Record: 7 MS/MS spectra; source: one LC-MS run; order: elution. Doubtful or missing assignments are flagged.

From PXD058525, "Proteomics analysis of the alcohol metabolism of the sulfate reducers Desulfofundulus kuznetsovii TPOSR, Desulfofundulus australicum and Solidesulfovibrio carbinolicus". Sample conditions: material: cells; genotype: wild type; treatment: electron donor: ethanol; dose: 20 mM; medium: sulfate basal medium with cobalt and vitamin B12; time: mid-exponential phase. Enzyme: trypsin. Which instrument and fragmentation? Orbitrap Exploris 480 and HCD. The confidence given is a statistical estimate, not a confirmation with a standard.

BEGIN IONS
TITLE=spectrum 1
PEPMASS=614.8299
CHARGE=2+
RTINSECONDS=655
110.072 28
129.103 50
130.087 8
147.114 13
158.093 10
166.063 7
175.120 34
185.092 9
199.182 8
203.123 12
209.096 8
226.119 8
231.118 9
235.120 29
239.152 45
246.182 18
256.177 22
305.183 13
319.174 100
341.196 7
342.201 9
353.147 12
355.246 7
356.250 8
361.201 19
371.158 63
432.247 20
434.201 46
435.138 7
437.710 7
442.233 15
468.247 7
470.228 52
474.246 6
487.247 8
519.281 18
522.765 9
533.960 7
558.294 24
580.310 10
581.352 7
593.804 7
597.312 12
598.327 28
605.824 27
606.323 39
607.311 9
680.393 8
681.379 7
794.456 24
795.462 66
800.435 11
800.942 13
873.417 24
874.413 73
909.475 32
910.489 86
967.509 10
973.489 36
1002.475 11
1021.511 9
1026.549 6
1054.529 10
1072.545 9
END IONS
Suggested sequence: VRVPAGVDDGSR as its M+1 isotope
Match confidence: fair
Assigned peaks:
m/z 158.09: y1-NH3
m/z 175.12: y1
m/z 226.12: int PAG
m/z 239.15: b2-NH3
m/z 256.18: b2
m/z 319.17: y3
m/z 355.25: b3
m/z 434.20: y4
m/z 605.82: precursor-NH3^2
m/z 606.32: precursor-NH3^2 iso1
m/z 794.46: b8
m/z 795.46: b8 iso1
m/z 873.42: y9
m/z 874.41: y9 iso1
m/z 909.48: b9

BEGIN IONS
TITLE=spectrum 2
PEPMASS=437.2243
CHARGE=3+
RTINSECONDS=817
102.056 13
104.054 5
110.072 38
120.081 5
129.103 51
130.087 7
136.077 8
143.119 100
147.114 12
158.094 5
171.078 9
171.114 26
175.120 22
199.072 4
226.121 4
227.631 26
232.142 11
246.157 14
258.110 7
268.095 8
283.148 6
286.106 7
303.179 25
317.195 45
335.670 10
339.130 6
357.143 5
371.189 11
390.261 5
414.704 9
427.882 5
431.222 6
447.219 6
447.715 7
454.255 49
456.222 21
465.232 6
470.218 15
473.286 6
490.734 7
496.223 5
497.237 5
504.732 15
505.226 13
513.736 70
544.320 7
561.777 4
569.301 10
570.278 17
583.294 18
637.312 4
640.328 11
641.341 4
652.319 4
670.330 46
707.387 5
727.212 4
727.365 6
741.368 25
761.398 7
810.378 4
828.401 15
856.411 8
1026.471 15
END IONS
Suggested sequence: GLLDT[Dehydrated]SASEHAAR
Match confidence: fair
Could also be: GLLD[Dehydrated]TSASEHAAR (speculative)
Assigned peaks for the leading candidate:
m/z 102.06: imm. E
m/z 110.07: imm. H
m/z 143.12: a2
m/z 158.09: y1-NH3
m/z 171.08: int T[Dehydrated]S
m/z 171.11: b2
m/z 175.12: y1
m/z 199.07: int DT[Dehydrated]
m/z 227.63: y4^2
m/z 246.16: y2
m/z 268.10: int DT[Dehydrated]S-H2O
m/z 283.15: y5-H2O^2
m/z 286.11: int DT[Dehydrated]S
m/z 317.20: y3
m/z 335.67: y6^2
m/z 357.14: int DT[Dehydrated]SA
m/z 371.19: y7^2
m/z 414.70: y8^2
m/z 431.22: precursor-H2O^3
m/z 447.22: y9-H2O^2
m/z 454.26: y4
m/z 456.22: y9^2
m/z 497.24: b10^2
m/z 504.73: y10-H2O^2
m/z 505.23: y10-NH3^2
m/z 513.74: y10^2
m/z 569.30: b6
m/z 570.28: y11^2
m/z 583.29: y5
m/z 640.33: b7
m/z 652.32: y6-H2O
m/z 670.33: y6
m/z 727.37: b8
m/z 741.37: y7
m/z 828.40: y8
m/z 856.41: b9
m/z 1026.47: y10

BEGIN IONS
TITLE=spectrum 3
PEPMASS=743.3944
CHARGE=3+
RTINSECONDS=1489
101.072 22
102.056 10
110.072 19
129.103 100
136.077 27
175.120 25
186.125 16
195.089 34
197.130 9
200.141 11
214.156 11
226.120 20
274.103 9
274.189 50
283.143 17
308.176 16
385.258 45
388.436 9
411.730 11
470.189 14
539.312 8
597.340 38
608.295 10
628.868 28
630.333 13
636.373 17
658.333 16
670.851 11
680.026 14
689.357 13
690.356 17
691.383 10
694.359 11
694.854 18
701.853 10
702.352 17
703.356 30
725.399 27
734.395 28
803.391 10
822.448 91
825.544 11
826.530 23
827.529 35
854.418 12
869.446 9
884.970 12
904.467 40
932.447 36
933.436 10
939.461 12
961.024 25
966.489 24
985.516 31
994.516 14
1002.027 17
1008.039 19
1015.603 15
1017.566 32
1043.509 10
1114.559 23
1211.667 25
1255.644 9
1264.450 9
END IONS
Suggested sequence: TAQWDKELAAKYPQPDPLR as its M+1 isotope
Match confidence: good
Assigned peaks:
m/z 101.07: imm. Q
m/z 102.06: imm. E
m/z 136.08: imm. Y
m/z 175.12: y1
m/z 283.14: b3-H2O
m/z 385.26: y3
m/z 411.73: y7^2
m/z 597.34: y5
m/z 694.36: b12-H2O^2
m/z 694.85: b12-NH3^2
m/z 725.40: y6
m/z 822.45: y7
m/z 985.52: y8
m/z 1114.56: b10

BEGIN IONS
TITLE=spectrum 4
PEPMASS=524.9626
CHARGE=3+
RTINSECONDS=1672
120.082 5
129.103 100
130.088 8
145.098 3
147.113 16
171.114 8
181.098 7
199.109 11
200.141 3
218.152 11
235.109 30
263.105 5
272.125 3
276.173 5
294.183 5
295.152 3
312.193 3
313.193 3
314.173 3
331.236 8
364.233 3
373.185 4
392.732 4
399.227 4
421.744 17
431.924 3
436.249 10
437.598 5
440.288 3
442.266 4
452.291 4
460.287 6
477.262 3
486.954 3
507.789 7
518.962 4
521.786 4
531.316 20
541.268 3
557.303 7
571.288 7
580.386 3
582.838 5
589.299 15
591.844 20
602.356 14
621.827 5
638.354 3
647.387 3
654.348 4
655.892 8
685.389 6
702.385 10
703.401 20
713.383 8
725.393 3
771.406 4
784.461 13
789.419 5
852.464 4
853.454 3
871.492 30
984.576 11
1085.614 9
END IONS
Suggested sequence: DFKPTLSVT[Dehydrated]AAELAK
Match confidence: speculative
Could also be: DFKPTLS[Dehydrated]VTAAELAK (speculative)
Assigned peaks for the leading candidate:
m/z 120.08: imm. F
m/z 129.10: y1-H2O
m/z 130.09: y1-NH3
m/z 147.11: y1
m/z 171.11: int PT-CO
m/z 181.10: int PT-H2O
m/z 199.11: int PT
m/z 200.14: y2-H2O
m/z 218.15: y2
m/z 235.11: a2
m/z 263.11: b2
m/z 272.13: int AAE
m/z 276.17: int FK
m/z 294.18: int PTL-H2O
m/z 295.15: b5^2
m/z 312.19: int PTL
m/z 314.17: int AEL
m/z 331.24: y3
m/z 373.19: b3-H2O
m/z 392.73: y8^2
m/z 399.23: int PTLS
m/z 436.25: y9^2
m/z 437.60: y13^3
m/z 440.29: int KPTL
m/z 442.27: y4-H2O
m/z 477.26: b9-H2O^2
m/z 518.96: precursor-H2O^3
m/z 521.79: b10^2
m/z 531.32: y5
m/z 557.30: b11^2
m/z 571.29: b5-H2O
m/z 582.84: y12-H2O^2
m/z 589.30: b5
m/z 591.84: y12^2
m/z 602.36: y6
m/z 621.83: b12^2
m/z 655.89: y13^2
m/z 685.39: y7
m/z 702.39: b6
m/z 771.41: b7-H2O
m/z 784.46: y8
m/z 789.42: b7
m/z 871.49: y9
m/z 984.58: y10
m/z 1085.61: y11

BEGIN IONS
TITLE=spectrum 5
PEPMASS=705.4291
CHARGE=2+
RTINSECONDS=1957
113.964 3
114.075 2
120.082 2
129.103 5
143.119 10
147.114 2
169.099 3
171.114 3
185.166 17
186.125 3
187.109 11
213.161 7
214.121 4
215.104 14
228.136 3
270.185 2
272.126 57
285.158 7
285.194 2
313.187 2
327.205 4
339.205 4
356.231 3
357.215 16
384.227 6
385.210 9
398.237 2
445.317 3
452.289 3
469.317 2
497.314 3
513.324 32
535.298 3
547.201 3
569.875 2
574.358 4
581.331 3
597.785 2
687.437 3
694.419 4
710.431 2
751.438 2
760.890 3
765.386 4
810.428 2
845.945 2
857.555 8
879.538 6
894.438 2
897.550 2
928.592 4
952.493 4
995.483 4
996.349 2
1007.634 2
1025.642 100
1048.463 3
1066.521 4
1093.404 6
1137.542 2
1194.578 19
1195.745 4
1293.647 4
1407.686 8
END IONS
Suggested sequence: DVGIPAGLIELGKK
Match confidence: firm
Assigned peaks:
m/z 129.10: y1-H2O
m/z 143.12: int GI-CO
m/z 147.11: y1
m/z 169.10: int PA
m/z 171.11: int GI
m/z 186.13: int GK
m/z 187.11: a2
m/z 215.10: b2
m/z 270.19: int VGI
m/z 272.13: b3
m/z 339.21: int GIPA
m/z 357.22: a4
m/z 385.21: b4
m/z 445.32: y4
m/z 452.29: int PAGLI
m/z 513.32: y10^2
m/z 535.30: b6-H2O
m/z 569.88: y11^2
m/z 574.36: y5
m/z 581.33: int PAGLIE
m/z 687.44: y6
m/z 857.56: y8
m/z 928.59: y9
m/z 1007.63: y10-H2O
m/z 1025.64: y10
m/z 1195.75: y12

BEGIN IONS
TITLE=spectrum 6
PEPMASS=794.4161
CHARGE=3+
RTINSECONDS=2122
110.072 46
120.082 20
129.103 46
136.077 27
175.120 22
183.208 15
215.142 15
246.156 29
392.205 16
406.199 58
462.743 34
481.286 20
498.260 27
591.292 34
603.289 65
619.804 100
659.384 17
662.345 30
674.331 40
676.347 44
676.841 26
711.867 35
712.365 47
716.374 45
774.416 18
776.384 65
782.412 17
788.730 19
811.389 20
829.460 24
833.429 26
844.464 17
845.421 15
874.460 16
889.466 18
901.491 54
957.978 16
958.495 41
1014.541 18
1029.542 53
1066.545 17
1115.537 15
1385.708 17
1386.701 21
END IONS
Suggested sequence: RPDYAAHLAGEGLAELLGNADAR as its M+1 isotope
Match confidence: good
Assigned peaks:
m/z 110.07: imm. H
m/z 136.08: imm. Y
m/z 175.12: y1
m/z 246.16: y2
m/z 406.20: b7^2
m/z 462.74: b8^2
m/z 498.26: b9^2
m/z 591.29: b11^2
m/z 603.29: b5
m/z 619.80: b12^2
m/z 674.33: b6
m/z 676.35: b13^2
m/z 711.87: b14^2
m/z 712.37: b14^2 iso1
m/z 716.37: y7
m/z 776.38: b15^2
m/z 811.39: b7
m/z 829.46: y8
m/z 889.47: b17^2
m/z 958.50: y9
m/z 1029.54: y10
m/z 1385.71: y14
m/z 1386.70: y14 iso1

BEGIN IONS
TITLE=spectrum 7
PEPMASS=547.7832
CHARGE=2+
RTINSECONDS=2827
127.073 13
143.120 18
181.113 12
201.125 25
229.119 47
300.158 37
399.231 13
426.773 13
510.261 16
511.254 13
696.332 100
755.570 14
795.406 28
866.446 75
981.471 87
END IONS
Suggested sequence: IDAVWGELGL, carrying a sodium ion in place of a proton (+21.982 Da) at an undetermined site
Match confidence: good
Assigned peaks:
m/z 201.13: a2
m/z 229.12: b2
m/z 300.16: b3
m/z 399.23: b4
m/z 510.26: y5
m/z 696.33: y6
m/z 795.41: y7
m/z 866.45: y8
m/z 981.47: y9